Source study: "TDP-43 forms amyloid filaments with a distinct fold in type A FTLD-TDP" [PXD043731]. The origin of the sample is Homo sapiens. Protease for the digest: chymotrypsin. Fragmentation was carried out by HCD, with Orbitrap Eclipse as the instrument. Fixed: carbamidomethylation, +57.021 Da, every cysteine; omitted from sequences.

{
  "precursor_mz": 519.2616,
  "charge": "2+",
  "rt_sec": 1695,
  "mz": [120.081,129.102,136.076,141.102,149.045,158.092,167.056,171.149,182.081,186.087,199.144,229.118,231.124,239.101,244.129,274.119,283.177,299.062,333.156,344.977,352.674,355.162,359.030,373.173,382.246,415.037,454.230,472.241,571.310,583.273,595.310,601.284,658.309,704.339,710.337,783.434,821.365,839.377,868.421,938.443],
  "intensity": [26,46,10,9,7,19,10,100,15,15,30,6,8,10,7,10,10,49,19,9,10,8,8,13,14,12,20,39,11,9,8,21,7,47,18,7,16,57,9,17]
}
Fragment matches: 182.081 y1 +Y; 239.101 y2 +G; 595.310 y5 +KVE; 710.337 y6 +D; 839.377 y7 +E; 938.443 y8 +V; 199.144 b2 +VV; 571.310 b5 +EDK; 821.365 y7-H2O; 171.149 a2; 355.162 internal EDK-H2O; 373.173 internal EDK; 472.241 internal VEDK; 136.076 Imm-Y
Putative IDs:
1) VVEDKVEGY (0.99)
Monoisotopic mass: 1036.5077 Da
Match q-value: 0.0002
Protein match: Large ribosomal subunit protein uL4 (RPL4, P36578)
Position in protein: 153-161
Taxon: Homo sapiens
Measured neutral mass: 1036.509 Da